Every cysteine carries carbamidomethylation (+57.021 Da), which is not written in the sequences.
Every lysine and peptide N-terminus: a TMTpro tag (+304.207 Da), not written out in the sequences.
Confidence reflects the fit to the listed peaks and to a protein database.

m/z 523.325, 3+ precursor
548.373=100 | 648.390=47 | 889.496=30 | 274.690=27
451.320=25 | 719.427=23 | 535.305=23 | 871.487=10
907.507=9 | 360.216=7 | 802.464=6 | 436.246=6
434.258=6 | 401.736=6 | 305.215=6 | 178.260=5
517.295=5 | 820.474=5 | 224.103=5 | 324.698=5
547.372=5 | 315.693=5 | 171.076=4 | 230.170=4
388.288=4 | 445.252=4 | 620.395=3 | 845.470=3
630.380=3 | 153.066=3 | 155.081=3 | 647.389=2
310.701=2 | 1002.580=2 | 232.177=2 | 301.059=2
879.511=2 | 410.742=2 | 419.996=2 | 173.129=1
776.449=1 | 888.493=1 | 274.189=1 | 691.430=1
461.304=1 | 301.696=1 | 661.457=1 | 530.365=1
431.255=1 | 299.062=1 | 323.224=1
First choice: ETLATSIPK
Match probability: 99%
Molecular formula: C58[13C]14H124N12[15N]4O21
Explained intensity: 76%
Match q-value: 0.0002
Protein match: Nascent polypeptide-associated complex subunit alpha, muscle-specific form (Naca, P70670)
Taxon: Mus musculus
Order not fixed by the main ion series: none
Ions assigned:
* 274.690 = y2(2+)
* 305.215 = intact tag
* 434.258 = b1
* 451.320 = y1
* 517.295 = b2-18
* 530.365 = y2-18
* 535.305 = b2
* 548.373 = y2
* 620.395 = a3
* 630.380 = b3-18
* 648.390 = b3
* 661.457 = y3
* 691.430 = a4
* 719.427 = b4
* 802.464 = b5-18
* 820.474 = b5
* 879.511 = a6
* 889.496 = b6-18
* 907.507 = b6
* 1002.580 = b7-18

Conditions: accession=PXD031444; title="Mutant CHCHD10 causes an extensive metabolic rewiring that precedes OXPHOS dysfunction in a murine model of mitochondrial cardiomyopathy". The biological source of the sample is Mus musculus. The sample: material: heart. The proteins were cleaved with trypsin. Instrument used: Orbitrap Fusion Lumos. Fragmentation used: HCD.